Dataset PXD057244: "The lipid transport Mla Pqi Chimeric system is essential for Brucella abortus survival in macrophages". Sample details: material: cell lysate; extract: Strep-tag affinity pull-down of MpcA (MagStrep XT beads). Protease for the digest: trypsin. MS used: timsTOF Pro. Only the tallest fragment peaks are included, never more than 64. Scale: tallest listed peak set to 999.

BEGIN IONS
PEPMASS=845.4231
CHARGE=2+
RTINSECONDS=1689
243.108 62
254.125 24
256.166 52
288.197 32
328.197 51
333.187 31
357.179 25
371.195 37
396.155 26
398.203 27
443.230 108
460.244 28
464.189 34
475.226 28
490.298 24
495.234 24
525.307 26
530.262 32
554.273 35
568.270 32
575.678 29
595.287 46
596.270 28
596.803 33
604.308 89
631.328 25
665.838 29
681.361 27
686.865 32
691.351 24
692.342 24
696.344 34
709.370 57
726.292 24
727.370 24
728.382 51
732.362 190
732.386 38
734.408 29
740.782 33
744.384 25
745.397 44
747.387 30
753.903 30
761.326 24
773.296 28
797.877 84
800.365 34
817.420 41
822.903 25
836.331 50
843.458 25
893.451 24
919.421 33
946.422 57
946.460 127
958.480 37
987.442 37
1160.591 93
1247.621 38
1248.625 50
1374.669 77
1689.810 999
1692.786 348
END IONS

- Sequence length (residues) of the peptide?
  17 amino acid residues.

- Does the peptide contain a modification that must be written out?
  No reportable modification.

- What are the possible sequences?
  {"AGNISSTIVDQGSDAVR": "confident, 99%"}

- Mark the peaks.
  460.24 is y4, 604.31 is y6, 732.36 is y7, 946.46 is y9, 1160.59 is y11, 1247.62 is y12, 243.11 is b3, 443.23 is b5, 530.26 is b6, 744.38 is b8, 843.46 is b9, 958.48 is b10, 328.20 is y3-NH3, 727.37 is b8-NH3, 1248.63 is y12 M+1

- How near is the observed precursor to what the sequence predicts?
  Computed m/z 845.4237, giving -0.8 ppm error.

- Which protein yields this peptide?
  3-oxo-tetronate kinase (BruAb2_0144, Q579U4), residues 165 to 181.